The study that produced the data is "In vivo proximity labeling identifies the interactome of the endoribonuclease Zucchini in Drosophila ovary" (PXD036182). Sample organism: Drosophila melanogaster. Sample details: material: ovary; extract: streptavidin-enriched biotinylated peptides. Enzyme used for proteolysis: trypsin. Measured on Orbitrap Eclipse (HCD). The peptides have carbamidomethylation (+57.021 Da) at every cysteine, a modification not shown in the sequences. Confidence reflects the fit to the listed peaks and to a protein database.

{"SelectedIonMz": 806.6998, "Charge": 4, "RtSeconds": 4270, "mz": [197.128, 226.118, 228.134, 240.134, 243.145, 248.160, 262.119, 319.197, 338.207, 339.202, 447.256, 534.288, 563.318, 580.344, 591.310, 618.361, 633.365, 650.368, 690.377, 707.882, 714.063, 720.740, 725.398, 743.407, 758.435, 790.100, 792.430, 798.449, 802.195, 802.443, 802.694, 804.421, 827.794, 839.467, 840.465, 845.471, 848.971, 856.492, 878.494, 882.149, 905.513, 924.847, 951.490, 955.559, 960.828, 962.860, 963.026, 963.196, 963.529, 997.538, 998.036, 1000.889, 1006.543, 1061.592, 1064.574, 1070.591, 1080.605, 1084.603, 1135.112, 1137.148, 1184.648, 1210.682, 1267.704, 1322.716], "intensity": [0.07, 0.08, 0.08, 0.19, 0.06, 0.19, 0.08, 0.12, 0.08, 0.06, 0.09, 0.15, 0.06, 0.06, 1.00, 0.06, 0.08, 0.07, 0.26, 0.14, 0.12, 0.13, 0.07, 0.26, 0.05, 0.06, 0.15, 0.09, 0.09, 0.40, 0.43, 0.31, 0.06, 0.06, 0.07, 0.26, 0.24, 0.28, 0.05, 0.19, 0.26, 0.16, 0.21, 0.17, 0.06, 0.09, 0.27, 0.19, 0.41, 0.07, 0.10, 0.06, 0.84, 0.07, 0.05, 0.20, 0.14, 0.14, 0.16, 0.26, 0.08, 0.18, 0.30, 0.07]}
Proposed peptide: (-17.03)-QILNKYLVEKSDLLVRYTIFNVGSGAATK [99%]
Modifications: cyclisation to pyroglutamate on the N-terminus
Formula: C148H239N37O43
Calculated mass: 3222.7652 Da
Precursor error: +1.5 ppm
Share of listed intensity explained: 94%
From protein: Translocon-associated protein subunit beta (SsRbeta, Q9VUZ0)
Position in protein: 33-61
Taxon: Drosophila melanogaster
Order not fixed by the main ion series: Q1-L3, V15-T18, G25-A26, T28-K29
Peak annotations: 591.310 [y7], 1006.543 [y19 2+], 802.694 [precursor-NH3 4+ 13C], 963.529 [y26 3+ 13C2], 802.443 [precursor-NH3 4+], 804.421 [y9], 1267.704 [b21 2+], 856.492 [b7], 963.026 [y18 2+], 905.513 [y17 2+], 1137.148 [b19 2+], 743.407 [b6], 690.377 [y8], 845.471 [b21 3+], 848.971 [y16 2+], 951.490 [y10], 1070.591 [y20 2+], 882.149 [y24 3+], 963.196 [y26 3+ 13C], 248.160 [y2], 1210.682 [b20 2+], 955.559 [b8], 1135.112 [y21 2+], 924.847 [y25 3+], 792.430 [y15 2+], 534.288 [y6], 1084.603 [b9], 1080.605 [b18 2+], 707.882 [b12 2+], 720.740 [b18 3+], 319.197 [y3], 714.063 [y20 3+], 998.036 [y19-NH3 2+], 802.195 [precursor-H2O 4+], 447.256 [y5], 962.860 [y26 3+], 228.134 [internal-LN], 338.207 [b3], 262.119 [internal-FN], 1184.648 [y22 2+], 197.128 [a2], 1061.592 [y20-H2O 2+], 997.538 [y19-H2O 2+], 840.465 [y16-NH3 2+], 650.368 [b11 2+], 725.398 [b6-H2O], 1322.716 [y24 2+], 243.145 [internal-NK], 827.794 [y23 3+], 580.344 [b5], 839.467 [b7-NH3], 790.100 [y22 3+], 563.318 [b5-NH3], 1064.574 [y11], 758.435 [b19 3+], 878.494 [b22 3+]